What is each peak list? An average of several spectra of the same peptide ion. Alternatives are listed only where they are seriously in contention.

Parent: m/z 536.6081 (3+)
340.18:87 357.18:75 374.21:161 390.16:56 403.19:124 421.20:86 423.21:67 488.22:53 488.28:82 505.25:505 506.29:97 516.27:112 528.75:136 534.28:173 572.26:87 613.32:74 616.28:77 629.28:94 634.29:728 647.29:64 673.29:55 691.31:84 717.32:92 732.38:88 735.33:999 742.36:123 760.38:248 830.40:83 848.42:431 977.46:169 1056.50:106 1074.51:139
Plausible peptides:
#1 LGISYPELTEMQAR - 0.99
PTMs: none
Chemical formula: C70H114N18O23S
Explained intensity: 88%
Cleavages seen: 7 of 13
Residues whose order the peaks leave open: L1-Y5, Q12-R14
Explained peaks: 735.33 -> y6; 634.29 -> y5; 505.25 -> y4; 848.42 -> y7; 760.38 -> b7; 534.28 -> b5; 977.46 -> y8; 374.21 -> y3; 1074.51 -> y9; 528.75 -> y9-H2O²⁺; 742.36 -> b7-H2O; 516.27 -> b5-H2O; 1056.50 -> y9-H2O; 506.29 -> a5; 717.32 -> y6-H2O; 732.38 -> a7; 340.18 -> PEL internal; 421.20 -> GISY internal; 830.40 -> y7-H2O; 616.28 -> y5-H2O; 357.18 -> y3-NH3; 613.32 -> b6-H2O; 390.16 -> YPE internal; 488.22 -> y4-NH3

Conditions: Organism(s): Zea mays. Spectra were acquired by CID fragmentation.